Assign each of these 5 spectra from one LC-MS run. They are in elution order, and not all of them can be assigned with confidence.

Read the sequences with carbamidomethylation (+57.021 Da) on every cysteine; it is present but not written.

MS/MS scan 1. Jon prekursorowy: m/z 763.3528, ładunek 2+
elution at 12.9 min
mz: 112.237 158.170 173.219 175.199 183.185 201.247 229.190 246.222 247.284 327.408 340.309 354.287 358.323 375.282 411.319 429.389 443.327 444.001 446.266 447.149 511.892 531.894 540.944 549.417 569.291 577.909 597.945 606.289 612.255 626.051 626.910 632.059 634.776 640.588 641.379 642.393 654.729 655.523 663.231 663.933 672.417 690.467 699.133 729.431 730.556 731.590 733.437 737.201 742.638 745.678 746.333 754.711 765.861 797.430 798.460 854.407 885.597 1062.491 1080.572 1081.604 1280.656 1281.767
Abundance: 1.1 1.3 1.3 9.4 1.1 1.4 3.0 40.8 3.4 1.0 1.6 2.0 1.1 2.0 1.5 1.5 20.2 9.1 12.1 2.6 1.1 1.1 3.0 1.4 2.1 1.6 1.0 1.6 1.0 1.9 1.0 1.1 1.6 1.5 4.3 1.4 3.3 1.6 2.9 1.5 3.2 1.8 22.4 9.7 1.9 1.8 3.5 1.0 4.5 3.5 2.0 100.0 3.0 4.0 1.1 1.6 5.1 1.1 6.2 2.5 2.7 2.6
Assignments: y12++ (606.289)
Ranked matches:
#1 EAGGGGPDRGPEAEAR [tentative, 60%]
Precursor neutral mass: 1524.691 Da

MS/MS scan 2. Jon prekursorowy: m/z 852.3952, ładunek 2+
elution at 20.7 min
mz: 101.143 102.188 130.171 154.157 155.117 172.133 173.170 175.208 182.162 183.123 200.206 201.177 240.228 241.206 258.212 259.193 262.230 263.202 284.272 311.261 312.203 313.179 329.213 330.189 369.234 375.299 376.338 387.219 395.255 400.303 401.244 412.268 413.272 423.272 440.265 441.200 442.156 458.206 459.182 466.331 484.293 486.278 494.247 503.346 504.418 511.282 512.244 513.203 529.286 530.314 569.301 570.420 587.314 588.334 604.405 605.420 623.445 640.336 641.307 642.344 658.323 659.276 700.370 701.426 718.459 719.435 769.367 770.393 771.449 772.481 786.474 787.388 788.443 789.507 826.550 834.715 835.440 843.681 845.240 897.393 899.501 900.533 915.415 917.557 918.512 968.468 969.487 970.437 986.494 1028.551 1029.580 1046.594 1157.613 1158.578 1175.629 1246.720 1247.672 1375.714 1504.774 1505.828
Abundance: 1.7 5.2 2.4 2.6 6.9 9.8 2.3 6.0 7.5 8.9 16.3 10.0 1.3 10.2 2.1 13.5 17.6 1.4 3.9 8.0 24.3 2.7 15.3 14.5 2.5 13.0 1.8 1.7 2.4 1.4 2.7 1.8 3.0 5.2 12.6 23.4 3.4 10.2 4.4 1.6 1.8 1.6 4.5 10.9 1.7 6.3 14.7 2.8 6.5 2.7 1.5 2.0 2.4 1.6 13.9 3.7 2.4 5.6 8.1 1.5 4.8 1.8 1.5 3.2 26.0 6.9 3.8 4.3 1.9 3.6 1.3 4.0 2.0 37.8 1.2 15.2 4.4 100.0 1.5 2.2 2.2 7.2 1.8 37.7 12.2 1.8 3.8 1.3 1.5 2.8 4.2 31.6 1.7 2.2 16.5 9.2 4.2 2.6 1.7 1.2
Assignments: y5-NH3 (587.314) | y6-H2O (700.370)
Ranked matches:
#1 QAEEAEEQANTQLSR [tentative, 60%]
Precursor neutral mass: 1702.776 Da

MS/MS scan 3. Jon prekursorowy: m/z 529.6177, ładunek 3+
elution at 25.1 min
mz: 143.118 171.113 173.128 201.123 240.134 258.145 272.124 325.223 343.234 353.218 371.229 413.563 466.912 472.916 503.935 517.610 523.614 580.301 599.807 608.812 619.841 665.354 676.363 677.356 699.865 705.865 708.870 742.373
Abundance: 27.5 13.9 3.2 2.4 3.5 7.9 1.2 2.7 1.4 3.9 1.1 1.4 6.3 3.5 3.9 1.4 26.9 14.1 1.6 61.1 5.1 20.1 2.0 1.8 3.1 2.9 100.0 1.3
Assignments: y7 (676.363) | y11++ (580.301) | y12++ +G (608.812) | y13++ +L (665.354) | y14++ +S (708.870) | y14+++ (472.916) | b2 +GL (171.113) | b3 +S (258.145) | b4 +L (371.229) | y12-H2O++ (599.807) | y14-H2O++ (699.865) | b3-H2O (240.134) | b4-H2O (353.218) | a2 (143.118) | a4 (343.234) | precursor-H2O+++ (523.614) | internal LS-CO (173.128) | internal LS (201.123)
Ranked matches:
#1 GLSLGPEEKGTSGVQK [good, 90%]
Modified residues: none
Share of listed intensity explained: 91%
Bonds covered: 5 of 15
Precursor neutral mass: 1585.831 Da

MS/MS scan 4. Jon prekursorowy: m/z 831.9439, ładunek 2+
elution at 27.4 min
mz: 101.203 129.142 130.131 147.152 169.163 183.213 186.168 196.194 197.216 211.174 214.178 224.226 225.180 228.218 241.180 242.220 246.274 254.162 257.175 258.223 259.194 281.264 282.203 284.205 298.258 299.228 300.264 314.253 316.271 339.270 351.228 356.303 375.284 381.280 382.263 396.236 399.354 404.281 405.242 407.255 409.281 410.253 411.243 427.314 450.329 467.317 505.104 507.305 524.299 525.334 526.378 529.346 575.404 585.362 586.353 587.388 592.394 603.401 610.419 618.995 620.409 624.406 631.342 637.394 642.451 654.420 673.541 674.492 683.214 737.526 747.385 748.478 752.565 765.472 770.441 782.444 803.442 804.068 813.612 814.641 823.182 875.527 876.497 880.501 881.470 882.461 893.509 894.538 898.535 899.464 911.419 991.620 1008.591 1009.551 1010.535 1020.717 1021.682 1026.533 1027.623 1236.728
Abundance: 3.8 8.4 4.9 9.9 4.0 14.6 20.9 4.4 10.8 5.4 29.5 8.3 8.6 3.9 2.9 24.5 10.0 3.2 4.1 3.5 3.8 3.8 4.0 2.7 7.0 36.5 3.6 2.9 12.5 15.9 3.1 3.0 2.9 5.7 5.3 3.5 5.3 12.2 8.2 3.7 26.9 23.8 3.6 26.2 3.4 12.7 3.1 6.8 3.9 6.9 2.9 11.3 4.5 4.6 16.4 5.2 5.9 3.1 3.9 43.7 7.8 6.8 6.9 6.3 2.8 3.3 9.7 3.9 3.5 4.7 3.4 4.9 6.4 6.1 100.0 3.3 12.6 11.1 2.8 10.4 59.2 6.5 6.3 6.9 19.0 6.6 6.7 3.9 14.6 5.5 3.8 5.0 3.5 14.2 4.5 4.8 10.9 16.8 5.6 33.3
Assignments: y10 (1026.533)
Ranked matches:
#1 QLGQPIQQPSGPGEVK [tentative, 60%]
Precursor neutral mass: 1661.873 Da

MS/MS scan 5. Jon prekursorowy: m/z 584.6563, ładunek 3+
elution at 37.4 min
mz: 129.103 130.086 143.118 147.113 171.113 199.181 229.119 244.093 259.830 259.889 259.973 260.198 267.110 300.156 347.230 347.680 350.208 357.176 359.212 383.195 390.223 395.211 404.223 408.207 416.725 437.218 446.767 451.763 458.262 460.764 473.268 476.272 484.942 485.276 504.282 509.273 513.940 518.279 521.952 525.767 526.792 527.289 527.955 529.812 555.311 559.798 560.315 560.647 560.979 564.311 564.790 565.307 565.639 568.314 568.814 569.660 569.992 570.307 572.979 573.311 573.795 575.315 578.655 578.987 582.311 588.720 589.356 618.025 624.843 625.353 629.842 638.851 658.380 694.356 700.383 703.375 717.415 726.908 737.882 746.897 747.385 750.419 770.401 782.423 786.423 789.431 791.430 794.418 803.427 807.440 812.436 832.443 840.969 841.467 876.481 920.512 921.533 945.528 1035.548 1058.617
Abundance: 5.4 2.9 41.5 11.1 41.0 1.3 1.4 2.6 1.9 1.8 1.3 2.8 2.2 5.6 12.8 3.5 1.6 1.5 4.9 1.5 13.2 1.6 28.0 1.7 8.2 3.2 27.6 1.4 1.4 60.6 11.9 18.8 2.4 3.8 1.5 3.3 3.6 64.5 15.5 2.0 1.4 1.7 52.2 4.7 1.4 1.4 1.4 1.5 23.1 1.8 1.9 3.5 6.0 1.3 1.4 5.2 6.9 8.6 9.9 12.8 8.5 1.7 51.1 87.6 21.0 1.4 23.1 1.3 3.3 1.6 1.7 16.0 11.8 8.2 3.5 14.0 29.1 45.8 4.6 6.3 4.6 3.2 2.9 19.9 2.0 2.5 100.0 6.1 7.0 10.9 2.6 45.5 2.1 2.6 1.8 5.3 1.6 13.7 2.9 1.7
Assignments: y1 +K (147.113) | y2 +L (260.198) | y3 +S (347.230) | y4 +E (476.272) | y5 +L (589.356) | y6 +Q (717.415) | y6++ (359.212) | y7 +D (832.443) | y7++ (416.725) | y8 +L (945.528) | y8++ (473.268) | y9 +I (1058.617) | y9++ (529.812) | y11++ +KE (658.380) | y12++ +H (726.908) | y12+++ (484.942) | y13++ +E (791.430) | y13+++ (527.955) | y14++ +V (840.969) | y14+++ (560.979) | b2 +AV (171.113) | b3 +E (300.156) | b4 +H (437.218) | b5 +K (565.307) | b6 +E (694.356) | b6++ (347.680) | b7 +I (807.440) | b7++ (404.223) | b8++ +L (460.764) | b9 +D (1035.548) | b9++ (518.279) | b10++ +Q (582.311) | b11++ +L (638.851) | b12++ +E (703.375) | b14++ +SL (803.427) | y1-H2O (129.103) | y1-NH3 (130.086) | y4-H2O (458.262) | y6-NH3 (700.383) | y6-H2O++ (350.208) | y7-NH3++ (408.207) | y13-H2O++ (782.423) | b7-H2O (789.431) | b8-H2O++ (451.763) | b9-H2O++ (509.273) | b10-NH3++ (573.795) | b11-H2O++ (629.842) | b13-H2O++ (737.882) | b14-H2O++ (794.418) | a2 (143.118) | precursor-H2O+++ (578.655) | precursor-NH3+++ (578.987) | precursor++ (876.481) | internal VE (229.119) | internal DQ (244.093) | internal EH (267.110) | internal LDQ (357.176) | y12+++ 13C (485.276) | y14++ 13C (841.467)
Ranked matches:
#1 AVEHKEILDQLESLK [firm, 99%]
Modified residues: none
Share of listed intensity explained: 85%
Bonds covered: 14 of 14
Precursor neutral mass: 1750.947 Da

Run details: The sample: run type: standard. Fragmentation technique: HCD. The peptides are synthetic standards.